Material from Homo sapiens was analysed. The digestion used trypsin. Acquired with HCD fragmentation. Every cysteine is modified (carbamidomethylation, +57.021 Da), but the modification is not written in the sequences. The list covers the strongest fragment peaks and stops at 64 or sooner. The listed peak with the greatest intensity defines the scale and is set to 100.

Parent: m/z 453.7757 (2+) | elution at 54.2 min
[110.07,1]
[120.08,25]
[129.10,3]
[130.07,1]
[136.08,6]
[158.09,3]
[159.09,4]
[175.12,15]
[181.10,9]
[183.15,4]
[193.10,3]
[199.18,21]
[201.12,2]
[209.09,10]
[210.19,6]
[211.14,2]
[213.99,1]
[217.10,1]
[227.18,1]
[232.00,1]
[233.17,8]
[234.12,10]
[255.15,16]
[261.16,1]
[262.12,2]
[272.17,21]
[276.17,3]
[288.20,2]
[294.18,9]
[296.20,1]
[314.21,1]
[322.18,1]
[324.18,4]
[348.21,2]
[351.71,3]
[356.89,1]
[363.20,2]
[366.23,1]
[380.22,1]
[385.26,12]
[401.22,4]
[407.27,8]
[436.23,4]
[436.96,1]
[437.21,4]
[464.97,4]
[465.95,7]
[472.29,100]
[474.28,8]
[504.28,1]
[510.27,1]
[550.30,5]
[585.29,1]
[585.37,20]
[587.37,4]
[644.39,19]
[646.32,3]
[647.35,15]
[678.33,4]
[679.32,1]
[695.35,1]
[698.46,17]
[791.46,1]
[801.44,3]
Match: (-17.03)-QPLISLPR
Match confidence: 99%
Other contenders: none
Modifications: cyclisation to pyroglutamate on the N-terminus
Error: +3.7 ppm
Share of listed intensity explained: 58%
Order taken from the database: Q1-P2
Fragment annotation:
175.12	y(1)
272.17	y(2)
385.26	y(3)
472.29	y(4)
585.37	y(5)
698.46	y(6)
209.09	b(2)
322.18	b(3)
158.09	y(1)-NH3
255.15	y(2)-NH3
504.28	b(5)-H2O
181.10	a(2)
294.18	a(3)
183.15	int(PL-CO)
199.18	int(LI-CO)
201.12	int(IS)
211.14	int(PL)
227.18	int(LI)
296.20	int(LIS-H2O)
314.21	int(LIS)